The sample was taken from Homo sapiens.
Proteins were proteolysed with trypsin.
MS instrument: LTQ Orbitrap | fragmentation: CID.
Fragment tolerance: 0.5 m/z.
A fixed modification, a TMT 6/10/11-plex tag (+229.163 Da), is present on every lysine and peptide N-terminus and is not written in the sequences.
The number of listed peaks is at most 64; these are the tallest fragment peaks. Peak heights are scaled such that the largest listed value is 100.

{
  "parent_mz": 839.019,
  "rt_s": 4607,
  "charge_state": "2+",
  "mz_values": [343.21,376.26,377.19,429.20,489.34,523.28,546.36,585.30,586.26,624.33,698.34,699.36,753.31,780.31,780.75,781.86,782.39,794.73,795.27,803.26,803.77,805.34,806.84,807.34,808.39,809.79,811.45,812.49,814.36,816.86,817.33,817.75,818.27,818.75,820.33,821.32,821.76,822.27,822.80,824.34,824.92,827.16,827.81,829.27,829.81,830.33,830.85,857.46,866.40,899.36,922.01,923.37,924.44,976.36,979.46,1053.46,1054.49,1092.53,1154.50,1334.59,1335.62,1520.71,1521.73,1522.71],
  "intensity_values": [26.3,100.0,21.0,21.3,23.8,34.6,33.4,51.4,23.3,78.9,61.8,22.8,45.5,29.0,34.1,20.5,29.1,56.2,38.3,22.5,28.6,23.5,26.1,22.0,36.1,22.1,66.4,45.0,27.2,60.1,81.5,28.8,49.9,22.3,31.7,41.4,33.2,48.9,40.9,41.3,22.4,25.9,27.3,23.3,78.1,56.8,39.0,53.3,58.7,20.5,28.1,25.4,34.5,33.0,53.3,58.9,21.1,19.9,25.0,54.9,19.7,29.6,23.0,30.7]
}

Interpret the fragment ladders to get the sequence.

Charge 2+ and m/z 839.019 put the neutral mass of the precursor at 1676.023 Da.

The y series is read from the C-terminus and starts from water plus a proton (19.018):
y1 376.26: +357.24 = K(+229.16)
y2 523.28: +147.02 = F
y3 624.33: +101.05 = T
y4 753.31: +128.98 = E
y5 866.40: +113.09 = L/I
y6 979.46: +113.06 = L/I
y7 1092.53: +113.07 = L/I
y? 1334.59: +242.06 = perhaps E + L/I, or N + Q (order unknown)
Intact peptide (MH+) less the final y ion: 342.44 = L/I with the terminal +229.16

b series, N-terminal residue first, counted from a proton (1.007):
b1 343.21: +342.20 = L/I with the terminal +229.16
b? 585.30: +242.09 = perhaps E + L/I, or N + Q (order unknown)
b? 698.34: +113.04 = L/I
b? 811.45: +113.11 = L/I
b? 924.44: +112.99 = L/I
b? 1053.46: +129.02 = E
b? 1154.50: +101.04 = T
Last b ion to whole peptide (MH+, less water): 504.52 = perhaps F + K(+229.16), or K(+229.16) + M(+15.99) (order unknown)

These steps get as far as L[242.09]LLLETFK, leaving the gaps open. L = Leu or Ile.

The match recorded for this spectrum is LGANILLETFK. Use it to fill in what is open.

242.09 Da is GAN, whose residues add up to 242.102.
Peptide mass: 1676.028 Da (calculated).

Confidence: secure, 99%
Fragment ions: 343.21 [b1], 376.26 [y1], 377.19 [y1 isotope], 523.28 [y2], 585.30 [b4], 586.26 [b4 isotope], 624.33 [y3], 698.34 [b5], 699.36 [b5 isotope], 753.31 [y4], 811.45 [b6], 812.49 [b6 isotope], 829.81 [p-H2O 2+], 866.40 [y5], 924.44 [b7], 979.46 [y6], 1053.46 [b8], 1054.49 [b8 isotope], 1092.53 [y7], 1154.50 [b9], 1334.59 [y10], 1335.62 [y10 isotope]